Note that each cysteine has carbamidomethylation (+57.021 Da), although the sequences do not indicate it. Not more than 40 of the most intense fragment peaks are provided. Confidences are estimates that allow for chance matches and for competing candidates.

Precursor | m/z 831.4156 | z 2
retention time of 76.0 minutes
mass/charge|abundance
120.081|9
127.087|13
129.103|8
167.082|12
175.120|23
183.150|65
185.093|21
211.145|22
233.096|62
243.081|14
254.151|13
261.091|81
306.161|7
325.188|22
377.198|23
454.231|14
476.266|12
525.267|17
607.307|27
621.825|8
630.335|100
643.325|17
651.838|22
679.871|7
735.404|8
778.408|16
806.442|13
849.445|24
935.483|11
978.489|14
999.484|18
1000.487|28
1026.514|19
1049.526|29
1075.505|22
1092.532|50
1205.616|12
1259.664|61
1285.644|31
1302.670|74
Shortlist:
- EMVPINEAK(carb)MVAMR (fairly high)
Modifications: carbamylation on K9
Molecular formula: C69H120N20O21S3
Calculated monoisotopic mass: 1660.8099 Da
Bonds covered: 12 of 13
Observed mass: 1660.817 Da
Interpreted peaks:
- 175.120: y1 +R
- 306.161: y2 +M
- 377.198: y3 +A
- 476.266: y4 +V
- 607.307: y5 +M
- 778.408: y6 +K(carb)
- 849.445: y7 +A
- 978.489: y8 +E
- 1092.532: y9 +N
- 1205.616: y10 +I
- 1302.670: y11 +P
- 651.838: y11(2+)
- 261.091: b2 +EM
- 1285.644: b11
- 643.325: b11(2+)
- 1075.505: y9-NH3
- 243.081: b2-H2O
- 233.096: a2
- 183.150: internal PI-CO
- 211.145: internal PI
- 325.188: internal PIN
- 454.231: internal PINE
- 525.267: internal PINEA

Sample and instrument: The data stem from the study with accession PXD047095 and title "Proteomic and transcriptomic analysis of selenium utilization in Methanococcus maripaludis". Sample origin: Methanococcus maripaludis. Sample details: strain: JJ (DSM 2067); genome: CP026606; material: cells; medium: McSe medium. Proteolytic enzyme: trypsin. Measured on Q Exactive (HCD).